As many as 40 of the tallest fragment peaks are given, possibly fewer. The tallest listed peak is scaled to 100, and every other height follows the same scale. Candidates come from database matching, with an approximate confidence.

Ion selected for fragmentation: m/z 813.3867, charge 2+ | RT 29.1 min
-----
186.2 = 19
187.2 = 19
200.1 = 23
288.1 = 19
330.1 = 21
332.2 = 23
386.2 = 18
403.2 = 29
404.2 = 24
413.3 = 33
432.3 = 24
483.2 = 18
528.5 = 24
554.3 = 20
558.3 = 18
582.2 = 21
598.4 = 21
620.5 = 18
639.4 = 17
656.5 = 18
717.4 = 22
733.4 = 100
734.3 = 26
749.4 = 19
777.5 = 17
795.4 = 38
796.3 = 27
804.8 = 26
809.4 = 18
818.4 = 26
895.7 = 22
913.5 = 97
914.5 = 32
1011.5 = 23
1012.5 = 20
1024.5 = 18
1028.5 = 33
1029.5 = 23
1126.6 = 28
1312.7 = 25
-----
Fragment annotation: 187.2 -> a2; 330.1 -> b3; 386.2 -> y3-NH3; 403.2 -> y3; 777.5 -> y7; 1011.5 -> y9; 1126.6 -> y10
Ranking:
1. LTDAVDSFGTESQQK - fairly confident
PTMs: none
Molecular formula: C68H108N18O28
Theoretical neutral mass: 1624.7580 Da
Precursor error: +0.5 ppm
Share of listed intensity explained: 15%
Cleavages seen: 5 of 14
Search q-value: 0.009
Neutral mass: 1624.759 Da

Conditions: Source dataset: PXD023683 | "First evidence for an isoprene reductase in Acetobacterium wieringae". Sample details: organism: enrichment culture (Acetobacterium wieringae and Comamonas sp.); material: cells; medium: H2/bicarbonate minimal medium; treatment: no isoprene; time: 10 days. Digestion enzyme: trypsin. Which instrument and fragmentation? Orbitrap Fusion Lumos and HCD. Fragment masses are of low resolution, good to about 0.5 m/z.